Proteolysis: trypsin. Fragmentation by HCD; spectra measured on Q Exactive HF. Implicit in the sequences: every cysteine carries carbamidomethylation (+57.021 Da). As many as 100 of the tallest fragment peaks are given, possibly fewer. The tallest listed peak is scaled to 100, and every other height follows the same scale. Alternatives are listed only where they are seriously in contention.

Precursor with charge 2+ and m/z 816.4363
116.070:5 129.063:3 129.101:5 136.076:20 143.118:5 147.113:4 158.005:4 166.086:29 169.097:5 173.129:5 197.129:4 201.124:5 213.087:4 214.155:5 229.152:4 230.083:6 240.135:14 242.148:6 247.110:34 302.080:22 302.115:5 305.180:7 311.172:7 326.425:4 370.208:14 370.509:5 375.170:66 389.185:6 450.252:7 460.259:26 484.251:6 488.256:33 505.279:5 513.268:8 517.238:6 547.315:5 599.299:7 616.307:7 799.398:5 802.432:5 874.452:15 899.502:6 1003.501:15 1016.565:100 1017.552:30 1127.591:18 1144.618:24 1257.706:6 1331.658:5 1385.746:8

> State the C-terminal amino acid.
The residue is lysine (K).

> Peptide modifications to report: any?
Yes, oxidation on M2.

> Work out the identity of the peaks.
147.11 (y(1) +K) | 305.18 (y(3) +SA) | 547.32 (y(5) +EL) | 460.26 (y(9)(2+)) | 1016.57 (y(10) +P) | 1144.62 (y(11) +Q) | 1257.71 (y(12) +I) | 1385.75 (y(13) +Q) | 247.11 (b(2) +VM[Oxidation]) | 375.17 (b(3) +Q) | 488.26 (b(4) +I) | 616.31 (b(5) +Q) | 129.10 (y(1)-18) | 201.12 (y(2)-17) | 1127.59 (y(11)-17) | 311.17 (b(3)-64) | 214.16 (int QI-28) | 242.15 (int QI) | 370.21 (int QIQ) | 389.19 (int M[Oxidation]QI) | 599.30 (int PSATLE)

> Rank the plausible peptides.
VM[Oxidation]QIQPSATLELSAK
Estimated confidence: near certain, 99%
Alternatives: -

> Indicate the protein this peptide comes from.
Aminotransferase (BSQ49_04805, A0A3Q8C990, Liquorilactobacillus hordei), residues 7 to 21.

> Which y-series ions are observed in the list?
y1, y3, y5, y9, y10, y11, y12 and y13.

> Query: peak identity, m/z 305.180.
m/z 305.180 is due to y(3), that is, the last 3 residues (SAK), charge 1+.

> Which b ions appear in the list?
b2, b3, b4 and b5.